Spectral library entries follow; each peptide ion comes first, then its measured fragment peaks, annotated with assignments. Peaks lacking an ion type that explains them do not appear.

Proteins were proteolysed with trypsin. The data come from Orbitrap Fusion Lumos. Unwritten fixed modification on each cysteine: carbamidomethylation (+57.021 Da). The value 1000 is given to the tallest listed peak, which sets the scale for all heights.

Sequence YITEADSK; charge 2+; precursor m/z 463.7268
129.102 [183] y1-H2O+
130.086 [52] y1-NH3+
136.075 [1000] imm Y
147.112 [133] y1+
203.102 [80] int. TE-CO
215.139 [113] int. IT
216.134 [53] y2-H2O+
231.097 [162] int. TE
234.145 [388] y2+
249.159 [741] a2+
277.155 [50] b2+
302.133 [30] int. TEA
349.172 [105] y3+
417.160 [69] int. TEAD
420.208 [187] y4+
531.246 [42] y5-H2O+
549.249 [61] y5+
632.286 [54] y6-H2O+
650.297 [837] y6+
763.388 [129] y7+
Estimated probability: 99%

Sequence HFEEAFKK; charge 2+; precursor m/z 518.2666
110.071 [675] imm H
120.080 [84] imm F
129.102 [774] y1-H2O+
130.086 [200] y1-NH3+
147.113 [313] y1+
257.140 [311] a2+
275.207 [115] y2+
276.172 [125] int. FK
277.117 [38] int. FE
285.134 [366] b2+
330.130 [57] int. EEA
396.166 [123] b3-H2O+
406.163 [40] int. FEE
414.179 [49] b3+
422.276 [40] y3+
477.197 [50] int. FEEA
493.312 [31] y4+
543.221 [106] b4+
586.262 [81] a5+
614.256 [272] b5+
622.356 [52] y5+
733.335 [156] a6+
751.398 [283] y6+
761.322 [280] b6+
898.465 [424] y7+
1035.528 [1000] precursor+
Estimated probability: 99%

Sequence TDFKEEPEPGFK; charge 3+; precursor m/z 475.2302
120.081 [218] imm F
129.102 [429] y1-H2O+
147.113 [99] y1+
155.081 [117] int. PG
189.087 [162] a2+
199.107 [55] int. EP-CO
217.082 [179] b2+
224.631 [102] y4++
227.102 [97] int. EP
276.171 [129] y2-H2O+
294.181 [118] y2+
302.149 [115] int. PGF
351.203 [149] y3+
405.213 [54] int. FKE
448.255 [1000] y4+
534.256 [68] int. FKEE
559.287 [89] y5-H2O+
603.278 [49] b5-H2O+
621.289 [63] b5+
674.350 [330] y6+
732.326 [88] b6-H2O+
750.329 [197] b6+
786.367 [107] y7-NH3+
803.389 [56] y7+
914.424 [80] y8-H2O+
932.435 [215] y8+
1060.529 [136] y9+
1207.592 [91] y10+
1322.628 [49] y11+
Estimated probability: 99%

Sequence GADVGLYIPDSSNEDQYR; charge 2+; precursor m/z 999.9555
136.075 [68] imm Y
171.113 [24] int. GL
175.119 [48] y1+
244.092 [83] b3+
249.158 [35] int. LY-CO
270.181 [35] int. VGL
272.124 [41] int. DVG
277.154 [33] int. LY
325.150 [24] b4-H2O+
334.174 [41] int. GLY
385.208 [25] int. DVGL
400.181 [42] b5+
407.153 [35] int. DQY
466.237 [173] y3+
513.267 [45] b6+
563.253 [26] y4-H2O+
581.267 [41] y4+
658.318 [29] b7-H2O+
676.331 [57] b7+
911.381 [26] y7+
1113.435 [37] y9+
1192.480 [73] y10-H2O+
1210.494 [1000] y10+
1323.584 [186] y11+
1486.630 [90] y12+
1656.739 [28] y14+
Estimated probability: 99%